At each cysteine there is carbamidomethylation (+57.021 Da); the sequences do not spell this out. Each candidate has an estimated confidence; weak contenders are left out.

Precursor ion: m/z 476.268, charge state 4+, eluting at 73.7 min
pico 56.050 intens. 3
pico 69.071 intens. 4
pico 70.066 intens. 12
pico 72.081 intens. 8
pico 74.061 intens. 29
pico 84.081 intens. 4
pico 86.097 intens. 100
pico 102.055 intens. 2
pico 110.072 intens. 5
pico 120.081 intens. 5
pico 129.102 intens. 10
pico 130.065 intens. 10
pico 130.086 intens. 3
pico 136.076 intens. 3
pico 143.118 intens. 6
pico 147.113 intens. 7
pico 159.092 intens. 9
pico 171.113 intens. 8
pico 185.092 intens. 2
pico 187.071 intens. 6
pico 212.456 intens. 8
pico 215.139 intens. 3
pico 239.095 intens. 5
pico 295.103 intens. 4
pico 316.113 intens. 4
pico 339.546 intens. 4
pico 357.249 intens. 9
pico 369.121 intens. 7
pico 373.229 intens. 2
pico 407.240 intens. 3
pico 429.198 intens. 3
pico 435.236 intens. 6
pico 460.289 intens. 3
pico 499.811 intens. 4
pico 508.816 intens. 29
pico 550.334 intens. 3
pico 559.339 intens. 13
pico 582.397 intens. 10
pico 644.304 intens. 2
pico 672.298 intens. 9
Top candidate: IGEEWGITPSLHPKPLK - high
PTMs: none
Cleavages seen: 9 of 16
Observed mass: 1901.043 Da
Marked peaks:
pico 56.050 intens. 3 ?
pico 69.071 intens. 4 ?
pico 70.066 intens. 12 imm P
pico 72.081 intens. 8 ?
pico 74.061 intens. 29 y1++
pico 84.081 intens. 4 imm K-NH3
pico 86.097 intens. 100 imm L/I
pico 102.055 intens. 2 imm E
pico 110.072 intens. 5 imm H
pico 120.081 intens. 5 ?
pico 129.102 intens. 10 y1-H2O
pico 130.065 intens. 10 ?
pico 130.086 intens. 3 y1-NH3
pico 136.076 intens. 3 ?
pico 143.118 intens. 6 a2
pico 147.113 intens. 7 y1
pico 159.092 intens. 9 imm W
pico 171.113 intens. 8 b2
pico 185.092 intens. 2 internal PS
pico 187.071 intens. 6 internal GE
pico 212.456 intens. 8 ?
pico 215.139 intens. 3 internal IT
pico 239.095 intens. 5 ?
pico 295.103 intens. 4 ?
pico 316.113 intens. 4 internal GEE
pico 339.546 intens. 4 y9+++
pico 357.249 intens. 9 y3
pico 369.121 intens. 7 ?
pico 373.229 intens. 2 y10+++
pico 407.240 intens. 3 ?
pico 429.198 intens. 3 b4
pico 435.236 intens. 6 internal PSLH
pico 460.289 intens. 3 y8++
pico 499.811 intens. 4 y9-H2O++
pico 508.816 intens. 29 y9++
pico 550.334 intens. 3 y10-H2O++
pico 559.339 intens. 13 y10++
pico 582.397 intens. 10 y5
pico 644.304 intens. 2 a6
pico 672.298 intens. 9 b6

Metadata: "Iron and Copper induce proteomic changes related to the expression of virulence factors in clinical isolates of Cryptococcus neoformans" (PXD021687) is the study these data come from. The sample comes from Cryptococcus neoformans VNI. Conditions of this sample: strain: clinical isolate 2807 (VNI); material: cytoplasmic protein extract of yeast cells; medium: minimal medium. Peptides were produced with trypsin as the protease. Instrument = Q Exactive HF.